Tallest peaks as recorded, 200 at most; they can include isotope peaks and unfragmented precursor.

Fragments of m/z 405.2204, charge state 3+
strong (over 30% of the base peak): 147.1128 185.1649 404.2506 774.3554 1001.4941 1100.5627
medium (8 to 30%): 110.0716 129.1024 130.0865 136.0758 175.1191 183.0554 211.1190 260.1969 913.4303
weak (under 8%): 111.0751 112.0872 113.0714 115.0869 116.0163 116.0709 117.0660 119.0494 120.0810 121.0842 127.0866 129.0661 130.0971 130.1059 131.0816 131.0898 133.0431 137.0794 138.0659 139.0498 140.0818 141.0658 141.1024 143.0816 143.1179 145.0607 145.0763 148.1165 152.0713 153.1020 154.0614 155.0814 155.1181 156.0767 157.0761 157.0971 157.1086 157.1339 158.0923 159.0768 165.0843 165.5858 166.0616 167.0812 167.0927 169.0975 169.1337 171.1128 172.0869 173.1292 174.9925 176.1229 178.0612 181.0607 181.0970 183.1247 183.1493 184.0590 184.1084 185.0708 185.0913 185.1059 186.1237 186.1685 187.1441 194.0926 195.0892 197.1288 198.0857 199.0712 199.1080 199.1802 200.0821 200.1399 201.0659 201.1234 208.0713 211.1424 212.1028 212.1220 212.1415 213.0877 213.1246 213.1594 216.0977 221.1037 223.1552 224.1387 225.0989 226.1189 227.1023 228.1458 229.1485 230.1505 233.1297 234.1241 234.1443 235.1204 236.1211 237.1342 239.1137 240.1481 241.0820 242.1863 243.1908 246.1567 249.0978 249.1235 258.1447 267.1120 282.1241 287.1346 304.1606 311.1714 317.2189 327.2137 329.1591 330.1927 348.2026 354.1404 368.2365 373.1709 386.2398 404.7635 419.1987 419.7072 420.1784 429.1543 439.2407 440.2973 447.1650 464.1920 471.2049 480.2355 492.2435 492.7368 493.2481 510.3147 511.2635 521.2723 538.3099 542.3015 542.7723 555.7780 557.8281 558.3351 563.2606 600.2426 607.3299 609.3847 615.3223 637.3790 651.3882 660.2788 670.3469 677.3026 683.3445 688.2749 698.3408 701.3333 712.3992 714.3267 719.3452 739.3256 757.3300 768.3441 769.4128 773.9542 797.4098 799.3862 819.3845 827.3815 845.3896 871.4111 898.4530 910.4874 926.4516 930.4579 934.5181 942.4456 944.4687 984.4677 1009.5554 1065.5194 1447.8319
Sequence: LVARPNVC(+57.02)ER
Confidence: high, 99%
Mods: carbamidomethylation on C8
Formula: C50H88N18O15S
Calculated mass: 1212.6397 Da
Matched intensity: 48%
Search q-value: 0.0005
Source protein: DNA repair protein complementing XP-A cells homolog (LOC126911442, A0A2H1W8R9)
Location: 49-58
Protein's organism: Spodoptera frugiperda
Observed mass: 1212.639 Da
What each peak is: y(1) 175.12, y(2) 304.16, y(3) 464.19, y(4) 563.26, y(5) 677.30, y(6) 774.36, y(7) 930.46, y(8) 1001.49, y(9) 1100.56, b(2) 213.16, b(4) 440.30, b(6) 651.39, b(8) 910.49, y(1)-H2O 157.11, y(1)-NH3 158.09, y(2)-NH3 287.13, y(3)-NH3 447.17, y(5)-NH3 660.28, y(6)-NH3 757.33, y(7)-NH3 913.43, y(8)-NH3 984.47, y(8)-H2O++ 492.24, y(8)-NH3++ 492.74, b(4)-NH3++ 212.14, b(9)-H2O++ 511.26, a(2) 185.16, p++ 607.33, internal-VA-CO 143.12, internal-VA 171.11, internal-PN-CO 184.11, internal-PN 212.10, internal-AR 228.15, internal-PNV 311.17, internal-VAR 327.21, internal-ARPN 439.24, internal-PNVC(+57.02) 471.20, internal-PNVC(+57.02)E 600.24, imm R-NH3 112.09, imm C(cam) 133.04, y(1) M+1 176.12, a(2) M+1 186.17, internal-AR M+1 229.15

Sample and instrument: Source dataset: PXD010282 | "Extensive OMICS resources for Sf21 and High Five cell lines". Species in the dataset: Spodoptera frugiperda and Trichoplusia ni. Sample conditions: strain: Sf21; material: cells; extract: tryptic peptides, high pH reversed-phase prefractionated; method: MaxQuant Andromeda peak list, HCD FTMS. enzyme=trypsin. Processing: isotope clusters collapsed and converted to charge 1; other peaks left as measured.